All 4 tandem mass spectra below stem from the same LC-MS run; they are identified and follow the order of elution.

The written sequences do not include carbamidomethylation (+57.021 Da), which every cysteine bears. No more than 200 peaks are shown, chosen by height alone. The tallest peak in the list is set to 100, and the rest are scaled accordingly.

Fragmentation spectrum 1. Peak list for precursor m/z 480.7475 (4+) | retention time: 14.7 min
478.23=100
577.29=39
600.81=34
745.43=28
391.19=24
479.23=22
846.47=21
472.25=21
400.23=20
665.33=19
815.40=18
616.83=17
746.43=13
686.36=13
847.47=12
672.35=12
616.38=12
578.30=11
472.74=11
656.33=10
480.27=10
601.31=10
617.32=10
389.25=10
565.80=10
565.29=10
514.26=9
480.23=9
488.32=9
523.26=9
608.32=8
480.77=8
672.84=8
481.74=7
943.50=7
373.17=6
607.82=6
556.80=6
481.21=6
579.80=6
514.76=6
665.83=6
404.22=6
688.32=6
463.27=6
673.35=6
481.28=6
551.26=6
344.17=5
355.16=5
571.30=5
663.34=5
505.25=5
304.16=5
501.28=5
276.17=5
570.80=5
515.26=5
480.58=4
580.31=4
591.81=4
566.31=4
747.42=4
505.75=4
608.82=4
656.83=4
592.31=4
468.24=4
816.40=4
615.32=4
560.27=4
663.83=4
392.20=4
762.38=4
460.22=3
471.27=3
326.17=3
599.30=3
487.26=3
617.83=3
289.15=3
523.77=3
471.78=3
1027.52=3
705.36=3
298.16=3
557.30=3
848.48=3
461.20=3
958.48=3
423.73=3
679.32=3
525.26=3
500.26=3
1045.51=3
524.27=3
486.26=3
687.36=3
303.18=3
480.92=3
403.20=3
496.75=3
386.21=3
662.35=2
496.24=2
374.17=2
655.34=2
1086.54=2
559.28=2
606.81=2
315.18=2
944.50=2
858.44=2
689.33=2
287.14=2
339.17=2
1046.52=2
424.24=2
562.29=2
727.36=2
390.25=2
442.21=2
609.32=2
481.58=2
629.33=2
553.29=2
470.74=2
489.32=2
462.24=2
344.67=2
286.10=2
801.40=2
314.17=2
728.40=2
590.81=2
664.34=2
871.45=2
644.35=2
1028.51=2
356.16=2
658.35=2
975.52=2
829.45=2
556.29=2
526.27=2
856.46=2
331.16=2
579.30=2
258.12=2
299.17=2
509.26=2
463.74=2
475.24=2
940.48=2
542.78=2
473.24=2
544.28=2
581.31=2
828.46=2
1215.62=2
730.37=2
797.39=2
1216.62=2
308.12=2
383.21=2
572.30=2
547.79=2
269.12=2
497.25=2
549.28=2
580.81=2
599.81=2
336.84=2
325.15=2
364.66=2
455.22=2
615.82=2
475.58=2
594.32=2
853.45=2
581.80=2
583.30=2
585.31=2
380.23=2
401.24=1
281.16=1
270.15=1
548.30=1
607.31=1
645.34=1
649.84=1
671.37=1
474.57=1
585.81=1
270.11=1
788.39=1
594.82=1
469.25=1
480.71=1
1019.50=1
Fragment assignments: y2-NH3 at 287.14, y5^2 at 289.15, internal LGQ at 299.17, y2 at 304.16, y6-H2O^2 at 344.17, y6-H2O^2 13C at 344.67, b3-H2O at 355.16, b3-H2O 13C at 356.16, b3 at 373.17, b3 13C at 374.17, y3 at 391.19, y3 13C at 392.20, y4-H2O at 460.22, y4-NH3 at 461.20, b4-H2O at 468.24, b4-H2O 13C at 469.25, b9-H2O^2 at 470.74, y9-H2O^2 at 472.74, y4 at 478.23, y4 13C at 479.23, y4 13C2 at 480.23, b4 at 486.26, b10-H2O^2 at 514.26, b10-H2O^2 13C at 514.76, b10-H2O^2 13C2 at 515.26, b10^2 at 523.26, b10^2 13C at 523.77, b10^2 13C2 at 524.27, y10^2 at 525.26, y5-H2O at 559.28, y5-NH3 at 560.27, b11-H2O^2 at 570.80, b11-H2O^2 13C at 571.30, y5 at 577.29, y5 13C at 578.30, y5 13C2 at 579.30, b11^2 at 579.80, b11^2 13C at 580.31, b11^2 13C2 at 580.81, b11^2 13C3 at 581.31, b12-H2O^2 at 599.30, b12-H2O^2 13C at 599.81, b12^2 at 608.32, b12^2 13C at 608.82, b12^2 13C2 at 609.32, b13-H2O^2 at 663.34, b13-H2O^2 13C at 663.83, b13-H2O^2 13C2 at 664.34, b6 at 671.37, b13^2 at 672.35, b13^2 13C at 672.84, b13^2 13C2 at 673.35, y6-NH3 at 688.32, y6-NH3 13C at 689.33, y6 at 705.36, y7 at 762.38, b8-H2O at 853.45, y8-NH3 at 858.44, b8 at 871.45, b9-H2O at 940.48, b9 at 958.48, b10-H2O at 1027.52, b10 at 1045.51, b10 13C at 1046.52, b12 at 1215.62, b12 13C at 1216.62
Interpretation: EKDLGKAESSLGQVSSER, secure, 99%
Precursor error: +0.7 ppm
Taxon: Myxococcus xanthus
Probably co-isolated: ITEQVITR (2+, m/z 480.28): y2 at 276.17, y3 at 389.25, y4 at 488.32, y5 at 616.38, y7 at 846.47

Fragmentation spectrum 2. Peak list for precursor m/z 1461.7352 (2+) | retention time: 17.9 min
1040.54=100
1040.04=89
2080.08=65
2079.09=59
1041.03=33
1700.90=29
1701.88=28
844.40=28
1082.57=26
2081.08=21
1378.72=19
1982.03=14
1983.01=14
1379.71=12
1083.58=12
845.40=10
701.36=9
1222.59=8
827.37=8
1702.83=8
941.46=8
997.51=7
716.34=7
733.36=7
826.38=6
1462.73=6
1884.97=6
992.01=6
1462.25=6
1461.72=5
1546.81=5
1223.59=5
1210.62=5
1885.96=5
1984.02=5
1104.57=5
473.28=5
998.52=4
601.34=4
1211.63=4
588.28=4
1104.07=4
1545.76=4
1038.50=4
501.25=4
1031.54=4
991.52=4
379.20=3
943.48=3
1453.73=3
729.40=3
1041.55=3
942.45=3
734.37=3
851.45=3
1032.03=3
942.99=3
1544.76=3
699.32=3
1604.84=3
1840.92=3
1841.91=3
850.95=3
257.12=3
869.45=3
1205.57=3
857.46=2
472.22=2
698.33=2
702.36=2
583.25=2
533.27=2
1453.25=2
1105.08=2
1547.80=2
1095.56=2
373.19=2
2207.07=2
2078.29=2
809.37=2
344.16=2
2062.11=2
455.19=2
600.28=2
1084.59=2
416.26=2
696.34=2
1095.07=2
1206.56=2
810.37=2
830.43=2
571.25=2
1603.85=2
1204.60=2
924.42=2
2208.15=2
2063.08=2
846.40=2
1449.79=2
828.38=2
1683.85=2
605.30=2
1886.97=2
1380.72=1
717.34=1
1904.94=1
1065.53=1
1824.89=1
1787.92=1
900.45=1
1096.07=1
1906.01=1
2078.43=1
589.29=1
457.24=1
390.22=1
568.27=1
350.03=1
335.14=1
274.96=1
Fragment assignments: internal QQ at 257.12, internal QQS at 344.16, b3 at 373.19, internal PPPS at 379.20, y4 at 416.26, internal QQSQ at 472.22, y5 at 473.28, b4 at 501.25, internal PPPSPG at 533.27, b5-NH3 at 571.25, b5 at 588.28, b5 13C at 589.29, y6 at 601.34, b6-H2O at 698.33, b6-NH3 at 699.32, b6 at 716.34, b6 13C at 717.34, y7 at 729.40, b7-H2O at 826.38, b7-NH3 at 827.37, b7-NH3 13C at 828.38, b7 at 844.40, b7 13C at 845.40, b7 13C2 at 846.40, y17^2 at 850.95, y17^2 13C at 851.45, y8 at 857.46, b8-NH3 at 924.42, b8 at 941.46, b8 13C at 942.45, y19^2 at 942.99, y20^2 at 991.52, y20^2 13C at 992.01, y21-NH3^2 at 1031.54, y21-NH3^2 13C at 1032.03, b9 at 1038.50, y21^2 at 1040.04, y21^2 13C at 1040.54, y10-NH3 at 1065.53, y10 at 1082.57, y10 13C at 1083.58, y22-H2O^2 at 1095.07, y22-NH3^2 at 1095.56, y22^2 at 1104.07, y22^2 13C at 1104.57, b11-H2O at 1204.60, b11-NH3 at 1205.57, y11 at 1210.62, y11 13C at 1211.63, b11 at 1222.59, b11 13C at 1223.59, y13 at 1378.72, b15 at 1544.76, b15 13C at 1545.76, y15 at 1546.81, y15 13C at 1547.80, y16 at 1603.85, y17-NH3 at 1683.85, y17 at 1700.90, y18 at 1787.92, b18 at 1840.92, b18 13C at 1841.91, y19 at 1884.97, y19 13C at 1885.96, y19 13C2 at 1886.97, y20 at 1982.03, y21 at 2079.09, y21 13C at 2080.08, y21 13C2 at 2081.08
Interpretation: LMQQSQQPPPSPGPAPAQPQQQQGGLAR, secure, 99%
Precursor error: -0.3 ppm
Taxon: Myxococcus xanthus

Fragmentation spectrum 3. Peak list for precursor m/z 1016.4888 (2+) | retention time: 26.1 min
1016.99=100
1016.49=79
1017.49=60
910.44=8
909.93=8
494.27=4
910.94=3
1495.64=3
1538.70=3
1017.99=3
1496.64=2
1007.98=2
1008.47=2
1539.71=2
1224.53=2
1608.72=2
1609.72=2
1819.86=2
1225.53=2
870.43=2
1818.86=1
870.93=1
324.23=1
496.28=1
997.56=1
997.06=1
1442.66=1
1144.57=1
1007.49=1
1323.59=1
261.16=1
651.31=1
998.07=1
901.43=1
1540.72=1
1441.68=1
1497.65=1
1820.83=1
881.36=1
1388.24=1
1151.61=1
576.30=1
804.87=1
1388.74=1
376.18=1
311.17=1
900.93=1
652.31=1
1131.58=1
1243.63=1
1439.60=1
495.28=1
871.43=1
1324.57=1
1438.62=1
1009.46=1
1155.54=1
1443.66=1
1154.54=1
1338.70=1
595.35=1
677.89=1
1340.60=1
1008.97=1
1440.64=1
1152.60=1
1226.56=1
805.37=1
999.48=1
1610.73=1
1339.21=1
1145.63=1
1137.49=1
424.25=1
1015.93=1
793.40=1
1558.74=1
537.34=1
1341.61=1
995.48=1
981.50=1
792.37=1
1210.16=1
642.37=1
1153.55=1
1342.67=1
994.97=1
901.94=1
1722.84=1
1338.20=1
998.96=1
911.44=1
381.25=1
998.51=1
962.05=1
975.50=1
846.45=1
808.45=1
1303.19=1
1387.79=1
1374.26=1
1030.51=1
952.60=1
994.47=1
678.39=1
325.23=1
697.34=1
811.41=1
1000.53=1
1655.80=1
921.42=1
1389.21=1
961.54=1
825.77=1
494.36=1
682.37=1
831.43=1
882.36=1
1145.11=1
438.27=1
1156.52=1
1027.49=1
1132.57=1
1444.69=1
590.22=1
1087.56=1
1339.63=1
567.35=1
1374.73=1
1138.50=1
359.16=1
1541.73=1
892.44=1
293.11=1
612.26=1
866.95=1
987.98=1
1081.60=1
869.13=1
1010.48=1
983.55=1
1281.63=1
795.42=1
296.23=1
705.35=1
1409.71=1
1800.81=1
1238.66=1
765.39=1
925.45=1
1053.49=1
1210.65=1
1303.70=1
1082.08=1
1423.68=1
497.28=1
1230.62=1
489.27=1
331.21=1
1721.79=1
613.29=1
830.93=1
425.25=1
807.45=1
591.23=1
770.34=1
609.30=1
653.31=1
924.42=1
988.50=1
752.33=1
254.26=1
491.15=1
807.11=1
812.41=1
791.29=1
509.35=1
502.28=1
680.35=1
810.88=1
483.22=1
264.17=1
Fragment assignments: y2 at 261.16, b3 at 311.17, internal PII at 324.23, internal PII 13C at 325.23, y3-NH3 at 359.16, y3 at 376.18, internal PIIG at 381.25, b4 at 424.25, y4 at 489.27, internal PIIGD at 496.28, internal PIIGD 13C at 497.28, a5 at 509.35, b5 at 537.34, y5 at 576.30, y6 at 705.35, y7 at 792.37, y15^2 at 804.87, y15^2 13C at 805.37, b8 at 808.45, y17-H2O^2 at 900.93, y17-NH3^2 at 901.43, y17-NH3^2 13C at 901.94, y17^2 at 909.93, y17^2 13C at 910.44, y17^2 13C2 at 910.94, y17^2 13C3 at 911.44, y8 at 921.42, p-H2O^2 at 1007.49, p-NH3^2 at 1007.98, p^2 at 1016.49, p^2 13C at 1016.99, p^2 13C2 at 1017.49, p^2 13C3 at 1017.99, y10 at 1137.49, y10 13C at 1138.50, y11 at 1224.53, y11 13C at 1225.53, y12 at 1323.59, y13 at 1438.62, y14 at 1495.64, y14 13C at 1496.64, y14 13C2 at 1497.65, y15 at 1608.72, y15 13C at 1609.72, y15 13C2 at 1610.73, y16 at 1721.79, y17 at 1818.86, y17 13C at 1819.86
Interpretation: NVPIIGDVSESESESIDNK, secure, 99%
Precursor error: -0.7 ppm
Taxon: Myxococcus xanthus

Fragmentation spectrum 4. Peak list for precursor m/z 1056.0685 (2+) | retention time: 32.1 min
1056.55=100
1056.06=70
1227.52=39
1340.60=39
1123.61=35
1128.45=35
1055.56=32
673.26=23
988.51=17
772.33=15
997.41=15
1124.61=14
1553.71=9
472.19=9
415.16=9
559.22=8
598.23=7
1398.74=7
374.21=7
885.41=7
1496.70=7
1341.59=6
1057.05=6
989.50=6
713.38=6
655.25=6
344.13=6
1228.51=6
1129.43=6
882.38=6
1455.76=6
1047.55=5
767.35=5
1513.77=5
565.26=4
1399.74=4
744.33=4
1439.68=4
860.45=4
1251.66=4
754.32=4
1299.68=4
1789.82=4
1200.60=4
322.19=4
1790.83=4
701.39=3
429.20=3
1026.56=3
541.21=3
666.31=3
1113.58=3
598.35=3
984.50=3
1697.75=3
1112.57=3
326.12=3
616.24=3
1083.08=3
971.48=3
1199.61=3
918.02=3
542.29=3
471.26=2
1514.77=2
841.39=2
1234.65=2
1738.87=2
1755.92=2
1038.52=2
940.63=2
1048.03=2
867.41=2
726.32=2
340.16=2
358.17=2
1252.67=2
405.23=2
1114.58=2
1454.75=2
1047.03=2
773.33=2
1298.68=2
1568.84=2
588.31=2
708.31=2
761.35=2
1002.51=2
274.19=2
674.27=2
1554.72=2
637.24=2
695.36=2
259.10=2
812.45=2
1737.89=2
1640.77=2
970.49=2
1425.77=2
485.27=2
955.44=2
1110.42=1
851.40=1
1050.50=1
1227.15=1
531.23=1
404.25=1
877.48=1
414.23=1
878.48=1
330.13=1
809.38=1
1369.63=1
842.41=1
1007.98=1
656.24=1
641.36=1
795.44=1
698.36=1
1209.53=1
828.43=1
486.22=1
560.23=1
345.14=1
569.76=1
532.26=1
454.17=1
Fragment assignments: y4 at 374.21, b4 at 485.27, y6 at 588.31, b5 at 598.35, b6-H2O at 695.36, y7 at 701.39, b6 at 713.38, b7 at 860.45, b8-H2O at 970.49, b8-NH3 at 971.48, b8 at 988.51, b8 13C at 989.50, y10 at 1026.56, p-NH3^2 at 1047.55, p^2 at 1056.06, y11 at 1123.61, y11 13C at 1124.61, y12-NH3 at 1234.65, y12 at 1251.66, y12 13C at 1252.67, y13 at 1398.74, y13 13C at 1399.74, y14 at 1513.77, y14 13C at 1514.77, b15 at 1737.89, y16-NH3 at 1738.87, y16 at 1755.92
Interpretation: KVQELDFQPPLDIVDGAAR, probable, 90%
Precursor error: +7.8 ppm
Taxon: Myxococcus xanthus

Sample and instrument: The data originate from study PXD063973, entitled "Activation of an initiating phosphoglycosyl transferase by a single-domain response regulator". The sample comes from Myxococcus xanthus DK 1622. The study asks how the phosphorylated single-domain response regulator EpsW activates exopolysaccharide biosynthesis in Myxococcus xanthus. It compares whole-cell proteomes of an epsW deletion mutant and wild type, and uses MiniTurbo proximity labelling (mTurbo-EpsW versus an sfGFP-mTurbo control) in wild type, difE and difD difG mutant backgrounds to find EpsW interaction partners. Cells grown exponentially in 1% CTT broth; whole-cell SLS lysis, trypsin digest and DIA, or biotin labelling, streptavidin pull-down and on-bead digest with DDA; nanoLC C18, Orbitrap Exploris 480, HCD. Conditions of this sample: strain: DK1622 background; material: cells. Proteolytic enzyme: trypsin. The instrument in this experiment was Orbitrap Exploris 480; ions were fragmented by HCD.